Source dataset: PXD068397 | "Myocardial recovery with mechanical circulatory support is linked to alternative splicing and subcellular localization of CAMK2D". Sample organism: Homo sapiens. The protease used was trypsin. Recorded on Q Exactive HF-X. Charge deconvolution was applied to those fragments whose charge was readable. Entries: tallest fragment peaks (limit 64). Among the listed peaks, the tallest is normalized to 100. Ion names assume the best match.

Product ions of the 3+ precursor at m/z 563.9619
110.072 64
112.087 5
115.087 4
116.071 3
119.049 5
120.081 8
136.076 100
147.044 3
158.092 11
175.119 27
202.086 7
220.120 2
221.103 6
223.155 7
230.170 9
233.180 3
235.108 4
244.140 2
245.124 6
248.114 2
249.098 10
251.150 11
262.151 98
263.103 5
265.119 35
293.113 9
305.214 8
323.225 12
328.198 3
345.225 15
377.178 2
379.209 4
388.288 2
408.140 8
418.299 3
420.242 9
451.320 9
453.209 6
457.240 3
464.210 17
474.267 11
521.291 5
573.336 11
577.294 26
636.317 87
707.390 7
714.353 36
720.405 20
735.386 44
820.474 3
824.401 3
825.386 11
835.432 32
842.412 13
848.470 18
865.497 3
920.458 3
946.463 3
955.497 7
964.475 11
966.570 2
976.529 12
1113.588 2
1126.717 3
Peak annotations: 175.119 y1 | 262.151 y2 | 377.178 y3 | 464.210 y4 | 577.294 y5 | 714.353 y6 | 842.412 y7 | 955.497 y8 | 420.242 b1 | 521.291 b2 | 636.317 b3 | 735.386 b4 | 848.470 b5 | 976.529 b6 | 1113.588 b7 | 158.092 y1-NH3 | 244.140 y2-H2O | 245.124 y2-NH3 | 824.401 y7-H2O | 825.386 y7-NH3 | 707.390 a4 | 820.474 a5 | 223.155 int. HL-CO | 251.150 int. HL | 379.209 int. LQH | 453.209 int. HLSD | 110.072 imm H | 112.087 imm R-NH3 | 305.214 intact tag
Possible peptides:
1. [TMTpro]-DTDVLQHLSDSR (confident)
Calculated monoisotopic mass: 1688.8654 Da
Error: -0.9 ppm
Bond coverage: 11 of 11
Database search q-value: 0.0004
Species: Homo sapiens
Precursor neutral mass: 1688.864 Da
Order taken from the database: none